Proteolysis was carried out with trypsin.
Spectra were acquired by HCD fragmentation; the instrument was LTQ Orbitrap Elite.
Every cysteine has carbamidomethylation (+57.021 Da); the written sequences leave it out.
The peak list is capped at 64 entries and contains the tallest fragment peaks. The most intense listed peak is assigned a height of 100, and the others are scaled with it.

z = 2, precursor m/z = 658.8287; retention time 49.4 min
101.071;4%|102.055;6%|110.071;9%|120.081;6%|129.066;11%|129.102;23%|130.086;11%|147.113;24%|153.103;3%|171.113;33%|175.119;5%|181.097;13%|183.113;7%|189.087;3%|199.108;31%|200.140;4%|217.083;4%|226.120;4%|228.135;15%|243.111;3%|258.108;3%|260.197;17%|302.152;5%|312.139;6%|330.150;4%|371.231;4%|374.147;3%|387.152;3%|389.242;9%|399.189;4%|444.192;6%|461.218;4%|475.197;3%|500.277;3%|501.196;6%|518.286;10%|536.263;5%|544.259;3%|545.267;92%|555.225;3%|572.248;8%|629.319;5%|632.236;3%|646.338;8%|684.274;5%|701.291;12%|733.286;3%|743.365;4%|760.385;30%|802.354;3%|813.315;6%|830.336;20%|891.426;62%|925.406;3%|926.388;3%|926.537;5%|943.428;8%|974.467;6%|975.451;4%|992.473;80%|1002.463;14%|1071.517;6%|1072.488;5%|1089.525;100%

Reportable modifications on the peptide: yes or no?
Nope.

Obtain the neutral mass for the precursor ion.
Using (m/z − 1.00728) × 2, the mass is 1315.643 Da.

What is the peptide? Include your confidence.
AGVPTMNQEELK
Match confidence: 0.99

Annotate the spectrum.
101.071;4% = a2|102.055;6% = imm. E|110.071;9% = ?|120.081;6% = ?|129.066;11% = b2|129.102;23% = y1-H2O|130.086;11% = y1-NH3|147.113;24% = y1|153.103;3% = ?|171.113;33% = PT-CO internal|175.119;5% = ?|181.097;13% = PT-H2O internal|183.113;7% = ?|189.087;3% = ?|199.108;31% = PT internal|200.140;4% = a3|217.083;4% = ?|226.120;4% = ?|228.135;15% = b3|243.111;3% = NQ internal|258.108;3% = QE internal|260.197;17% = y2|302.152;5% = ?|312.139;6% = PTM-H2O internal|330.150;4% = PTM internal|371.231;4% = y3-H2O|374.147;3% = MNQ internal|387.152;3% = QEE internal|389.242;9% = y3|399.189;4% = ?|444.192;6% = PTMN internal|461.218;4% = ?|475.197;3% = TMNQ internal|500.277;3% = y4-H2O|501.196;6% = NQEE internal|518.286;10% = y4|536.263;5% = y9-H2O^2|544.259;3% = ?|545.267;92% = y9^2|555.225;3% = ?|572.248;8% = PTMNQ internal|629.319;5% = y5-NH3|632.236;3% = ?|646.338;8% = y5|684.274;5% = ?|701.291;12% = PTMNQE internal|733.286;3% = ?|743.365;4% = y6-NH3|760.385;30% = y6|802.354;3% = ?|813.315;6% = ?|830.336;20% = ?|891.426;62% = y7|925.406;3% = ?|926.388;3% = ?|926.537;5% = ?|943.428;8% = ?|974.467;6% = y8-H2O|975.451;4% = y8-NH3|992.473;80% = y8|1002.463;14% = ?|1071.517;6% = y9-H2O|1072.488;5% = ?|1089.525;100% = y9